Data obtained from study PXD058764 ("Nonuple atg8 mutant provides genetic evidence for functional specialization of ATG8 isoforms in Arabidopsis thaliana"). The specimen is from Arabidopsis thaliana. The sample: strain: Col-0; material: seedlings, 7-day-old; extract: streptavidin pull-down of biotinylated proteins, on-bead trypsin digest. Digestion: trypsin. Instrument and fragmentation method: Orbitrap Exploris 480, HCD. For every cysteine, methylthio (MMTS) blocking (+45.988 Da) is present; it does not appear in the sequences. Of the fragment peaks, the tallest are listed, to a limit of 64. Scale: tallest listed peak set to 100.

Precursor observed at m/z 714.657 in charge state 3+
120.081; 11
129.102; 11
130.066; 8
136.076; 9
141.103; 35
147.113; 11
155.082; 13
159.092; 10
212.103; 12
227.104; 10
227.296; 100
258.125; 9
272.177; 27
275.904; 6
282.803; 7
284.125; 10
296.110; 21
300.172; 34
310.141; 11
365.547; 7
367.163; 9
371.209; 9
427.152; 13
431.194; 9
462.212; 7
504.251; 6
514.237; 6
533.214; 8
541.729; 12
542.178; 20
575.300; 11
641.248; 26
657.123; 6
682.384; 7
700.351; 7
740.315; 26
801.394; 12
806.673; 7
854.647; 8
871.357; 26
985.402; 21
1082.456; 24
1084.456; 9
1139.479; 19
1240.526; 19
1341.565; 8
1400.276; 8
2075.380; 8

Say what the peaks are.
| m/z | ion |
|---|---|
| 300.17 | b2 |
| 272.18 | a2 |
| 641.25 | y5 |
| 871.36 | y7 |
| 740.32 | y6 |
| 1082.46 | y9 |
| 296.11 | y2 |
| 985.40 | y8 |
| 542.18 | y4 |
| 1139.48 | y10 |
| 1240.53 | y11 |
| 427.15 | y3 |
| 155.08 | internal GP |
| 801.39 | b7 |
| 212.10 | internal PN |
| 541.73 | y9^2 |
| 575.30 | b5 |
| 147.11 | y1 |
| 120.08 | F immonium |
| 129.10 | y1-H2O |
| 227.10 | internal PE |
| 159.09 | W immonium |
| 284.13 | internal GPE |
| 371.21 | b3 |
| 258.13 | internal WA |
| 431.19 | internal FGPE |
| 1341.57 | y12 |
| 533.21 | y9-NH3^2 |
| 462.21 | internal WAFG |

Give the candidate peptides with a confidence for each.
IWAFGPETTGPNMVVDMCK (almost certain, 99%)